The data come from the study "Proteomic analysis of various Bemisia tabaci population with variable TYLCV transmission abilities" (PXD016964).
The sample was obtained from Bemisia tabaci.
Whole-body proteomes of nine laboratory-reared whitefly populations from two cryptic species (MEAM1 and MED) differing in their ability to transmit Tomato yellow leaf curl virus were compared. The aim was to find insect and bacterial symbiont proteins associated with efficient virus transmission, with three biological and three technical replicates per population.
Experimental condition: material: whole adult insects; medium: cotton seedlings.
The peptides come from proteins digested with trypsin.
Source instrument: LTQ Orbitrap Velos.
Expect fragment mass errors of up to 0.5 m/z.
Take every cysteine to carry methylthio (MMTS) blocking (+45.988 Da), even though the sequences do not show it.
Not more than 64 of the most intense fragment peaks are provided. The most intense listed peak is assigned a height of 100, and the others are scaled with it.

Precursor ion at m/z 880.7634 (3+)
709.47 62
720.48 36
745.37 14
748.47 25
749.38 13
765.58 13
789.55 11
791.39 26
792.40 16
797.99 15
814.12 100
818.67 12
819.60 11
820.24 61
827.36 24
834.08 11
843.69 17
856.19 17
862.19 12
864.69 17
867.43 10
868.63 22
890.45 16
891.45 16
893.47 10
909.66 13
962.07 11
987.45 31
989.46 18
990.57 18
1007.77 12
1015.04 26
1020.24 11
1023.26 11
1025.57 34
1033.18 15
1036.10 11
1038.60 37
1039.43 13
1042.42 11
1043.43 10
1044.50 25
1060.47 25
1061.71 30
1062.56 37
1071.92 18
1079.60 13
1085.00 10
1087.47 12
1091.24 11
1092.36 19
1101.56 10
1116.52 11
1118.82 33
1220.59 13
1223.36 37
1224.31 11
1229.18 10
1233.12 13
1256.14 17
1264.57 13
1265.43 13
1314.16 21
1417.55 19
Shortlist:
1) SYYHWGLANMPGFEIETAEILAK (high)
Chemical formula: C123H178N28O35S
Calculated monoisotopic mass: 2639.2730 Da
Error: -1.8 ppm
Intensity explained: 21%
Protein match: Phosphatidylethanolamine-binding protein (BEMITA_LOCUS10125, A0A9P0ACK7)
Protein positions: 149-171
Protein's organism: Bemisia tabaci
Ion assignments:
709.47 62 y13 2+
720.48 36 unknown
745.37 14 y7
748.47 25 unknown
749.38 13 unknown
765.58 13 unknown
789.55 11 unknown
791.39 26 unknown
792.40 16 unknown
797.99 15 unknown
814.12 100 unknown
818.67 12 unknown
819.60 11 unknown
820.24 61 unknown
827.36 24 b14 2+
834.08 11 unknown
843.69 17 unknown
856.19 17 unknown
862.19 12 unknown
864.69 17 unknown
867.43 10 y16 2+
868.63 22 unknown
890.45 16 unknown
891.45 16 unknown
893.47 10 unknown
909.66 13 unknown
962.07 11 unknown
987.45 31 y9
989.46 18 unknown
990.57 18 unknown
1007.77 12 unknown
1015.04 26 unknown
1020.24 11 unknown
1023.26 11 unknown
1025.57 34 b18-H2O 2+
1033.18 15 unknown
1036.10 11 unknown
1038.60 37 unknown
1039.43 13 unknown
1042.42 11 unknown
1043.43 10 unknown
1044.50 25 unknown
1060.47 25 unknown
1061.71 30 unknown
1062.56 37 unknown
1071.92 18 unknown
1079.60 13 unknown
1085.00 10 unknown
1087.47 12 unknown
1091.24 11 unknown
1092.36 19 b9
1101.56 10 unknown
1116.52 11 y10
1118.82 33 unknown
1220.59 13 unknown
1223.36 37 b10
1224.31 11 b10 13C
1229.18 10 unknown
1233.12 13 unknown
1256.14 17 unknown
1264.57 13 unknown
1265.43 13 unknown
1314.16 21 unknown
1417.55 19 y13